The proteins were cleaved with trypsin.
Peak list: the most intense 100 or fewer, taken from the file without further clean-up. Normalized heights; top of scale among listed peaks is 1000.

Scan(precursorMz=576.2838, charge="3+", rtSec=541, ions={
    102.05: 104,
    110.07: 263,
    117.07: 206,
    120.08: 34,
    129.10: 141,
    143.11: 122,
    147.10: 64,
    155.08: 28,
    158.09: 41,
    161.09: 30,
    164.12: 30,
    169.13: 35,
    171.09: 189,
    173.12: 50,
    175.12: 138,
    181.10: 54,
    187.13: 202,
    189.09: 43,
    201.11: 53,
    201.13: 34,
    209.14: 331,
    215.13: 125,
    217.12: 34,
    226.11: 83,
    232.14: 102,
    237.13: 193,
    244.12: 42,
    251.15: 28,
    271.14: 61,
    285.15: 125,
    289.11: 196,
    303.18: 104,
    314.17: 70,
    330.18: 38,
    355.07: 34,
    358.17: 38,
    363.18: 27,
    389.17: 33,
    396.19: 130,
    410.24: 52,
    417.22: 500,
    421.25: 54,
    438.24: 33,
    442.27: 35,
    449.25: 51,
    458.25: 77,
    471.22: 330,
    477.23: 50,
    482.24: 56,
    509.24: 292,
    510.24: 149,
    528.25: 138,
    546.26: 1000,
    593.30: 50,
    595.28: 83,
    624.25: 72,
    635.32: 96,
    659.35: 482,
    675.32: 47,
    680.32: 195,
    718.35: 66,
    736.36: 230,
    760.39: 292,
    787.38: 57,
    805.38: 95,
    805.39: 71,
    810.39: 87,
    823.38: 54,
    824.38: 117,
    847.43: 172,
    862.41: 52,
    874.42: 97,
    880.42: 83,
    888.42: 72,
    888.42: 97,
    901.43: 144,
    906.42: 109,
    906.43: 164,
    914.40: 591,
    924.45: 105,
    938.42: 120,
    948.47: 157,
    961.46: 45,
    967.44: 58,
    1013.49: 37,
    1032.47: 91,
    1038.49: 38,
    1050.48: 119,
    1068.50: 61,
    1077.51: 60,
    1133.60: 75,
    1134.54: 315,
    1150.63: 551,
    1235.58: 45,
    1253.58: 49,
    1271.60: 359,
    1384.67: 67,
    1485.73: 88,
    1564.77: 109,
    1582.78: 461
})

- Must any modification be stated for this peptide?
  No reportable modification.

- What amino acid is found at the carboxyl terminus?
  It is arginine (R).

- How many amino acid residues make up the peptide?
  Its length is 17 residues.

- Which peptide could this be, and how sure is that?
  #1 GSPTLHGETSTLENAGR | confident

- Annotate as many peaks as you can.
  175.12 -> y1 | 232.14 -> y2 | 303.18 -> y3 | 417.22 -> y4 | 546.26 -> y5 | 659.35 -> y6 | 330.18 -> y6^2 | 760.39 -> y7 | 847.43 -> y8 | 948.47 -> y9 | 1077.51 -> y10 | 1134.54 -> y11 | 1271.60 -> y12 | 1384.67 -> y13 | 1485.73 -> y14 | 1582.78 -> y15 | 593.30 -> b6 | 880.42 -> b9 | 967.44 -> b10 | 1068.50 -> b11 | 158.09 -> y1-NH3 | 528.25 -> y5-H2O | 1253.58 -> y12-H2O | 1564.77 -> y15-H2O | 438.24 -> b5-H2O | 862.41 -> b9-H2O | 1050.48 -> b11-H2O | 117.07 -> a2 | 161.09 -> int TS-CO | 189.09 -> int TS | 251.15 -> int LH | 449.25 -> int PTLH | 635.32 -> int PTLHGE | 102.05 -> immonium E | 110.07 -> immonium H